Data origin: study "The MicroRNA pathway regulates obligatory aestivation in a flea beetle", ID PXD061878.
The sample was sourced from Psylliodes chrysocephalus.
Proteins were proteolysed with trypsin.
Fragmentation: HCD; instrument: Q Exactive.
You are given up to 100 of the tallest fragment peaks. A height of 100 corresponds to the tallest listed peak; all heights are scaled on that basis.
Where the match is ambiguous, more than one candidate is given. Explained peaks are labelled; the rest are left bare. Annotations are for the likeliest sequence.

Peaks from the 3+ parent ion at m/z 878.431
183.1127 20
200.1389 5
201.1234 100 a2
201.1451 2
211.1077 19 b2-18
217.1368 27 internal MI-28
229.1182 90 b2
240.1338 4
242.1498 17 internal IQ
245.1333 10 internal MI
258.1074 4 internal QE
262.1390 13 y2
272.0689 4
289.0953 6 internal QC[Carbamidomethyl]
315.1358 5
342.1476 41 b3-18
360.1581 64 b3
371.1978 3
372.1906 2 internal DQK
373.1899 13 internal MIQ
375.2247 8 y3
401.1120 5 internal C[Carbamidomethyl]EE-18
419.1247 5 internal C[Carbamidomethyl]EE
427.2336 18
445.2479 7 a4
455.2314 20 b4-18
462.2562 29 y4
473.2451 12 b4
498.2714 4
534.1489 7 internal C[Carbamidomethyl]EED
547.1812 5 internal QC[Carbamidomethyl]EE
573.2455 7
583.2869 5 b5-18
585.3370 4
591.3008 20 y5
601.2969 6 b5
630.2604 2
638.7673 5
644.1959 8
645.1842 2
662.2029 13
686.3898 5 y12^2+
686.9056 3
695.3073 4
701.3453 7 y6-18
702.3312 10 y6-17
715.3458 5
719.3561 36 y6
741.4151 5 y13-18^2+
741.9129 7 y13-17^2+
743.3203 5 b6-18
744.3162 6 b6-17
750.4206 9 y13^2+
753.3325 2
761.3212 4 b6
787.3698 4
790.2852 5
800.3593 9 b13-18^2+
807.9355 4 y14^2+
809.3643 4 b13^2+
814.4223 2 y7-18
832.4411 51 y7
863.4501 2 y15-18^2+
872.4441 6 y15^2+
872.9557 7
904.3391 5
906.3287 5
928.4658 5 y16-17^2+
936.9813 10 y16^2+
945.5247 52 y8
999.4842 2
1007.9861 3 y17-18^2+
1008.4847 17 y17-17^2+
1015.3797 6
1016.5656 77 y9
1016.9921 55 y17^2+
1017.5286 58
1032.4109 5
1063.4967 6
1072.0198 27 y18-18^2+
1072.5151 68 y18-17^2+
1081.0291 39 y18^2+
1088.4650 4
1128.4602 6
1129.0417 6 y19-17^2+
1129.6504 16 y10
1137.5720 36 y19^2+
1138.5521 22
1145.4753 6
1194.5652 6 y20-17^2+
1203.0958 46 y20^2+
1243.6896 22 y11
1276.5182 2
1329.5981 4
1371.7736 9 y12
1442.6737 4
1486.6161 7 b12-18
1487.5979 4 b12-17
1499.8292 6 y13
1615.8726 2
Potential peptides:
1. EVMIQC[Carbamidomethyl]EEDQKNIALLQESLDK (prob. 99%)
Elemental formula: C110H185N29O41S2 | Explained intensity: 82% | Backbone bonds with an ion: 19 of 21 | Species: Psylliodes chrysocephalus | Precursor neutral mass: 2632.271 Da